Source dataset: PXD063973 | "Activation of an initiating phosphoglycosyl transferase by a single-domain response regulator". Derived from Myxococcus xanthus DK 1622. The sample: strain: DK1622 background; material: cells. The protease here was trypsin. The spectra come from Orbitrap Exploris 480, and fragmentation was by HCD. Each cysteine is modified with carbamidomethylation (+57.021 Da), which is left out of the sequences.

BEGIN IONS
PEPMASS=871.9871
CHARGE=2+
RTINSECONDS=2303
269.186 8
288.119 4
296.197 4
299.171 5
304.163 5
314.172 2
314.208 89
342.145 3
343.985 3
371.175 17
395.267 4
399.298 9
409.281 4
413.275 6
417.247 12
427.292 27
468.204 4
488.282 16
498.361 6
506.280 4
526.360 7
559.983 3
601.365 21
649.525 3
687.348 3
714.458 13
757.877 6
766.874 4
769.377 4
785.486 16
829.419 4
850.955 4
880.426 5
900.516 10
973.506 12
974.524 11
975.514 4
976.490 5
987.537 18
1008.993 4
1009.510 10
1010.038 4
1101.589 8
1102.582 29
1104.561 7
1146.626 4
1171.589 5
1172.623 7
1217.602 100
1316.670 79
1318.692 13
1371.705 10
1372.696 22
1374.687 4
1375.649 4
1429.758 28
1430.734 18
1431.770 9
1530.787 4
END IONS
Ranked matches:
* SLLLVDDSDAILALER | probable, 90%
PTMs: none; Molecular formula: C76H131N19O27; Monoisotopic mass: 1741.9462 Da; Error: +7.7 ppm; Matched intensity: 65%; Bonds covered: 12 of 15; Organism: Myxococcus xanthus; Neutral mass: 1741.960 Da; Termini: one end was not made by the enzyme
Annotation:
- 304.163: y2
- 417.247: y3
- 488.282: y4
- 601.365: y5
- 714.458: y6
- 785.486: y7
- 900.516: y8
- 987.537: y9
- 1102.582: y10
- 1217.602: y11
- 1316.670: y12
- 1429.758: y13
- 314.208: b3
- 427.292: b4
- 526.360: b5
- 296.197: b3-H2O
- 409.281: b4-H2O
- 399.298: a4
- 314.172: int. ALE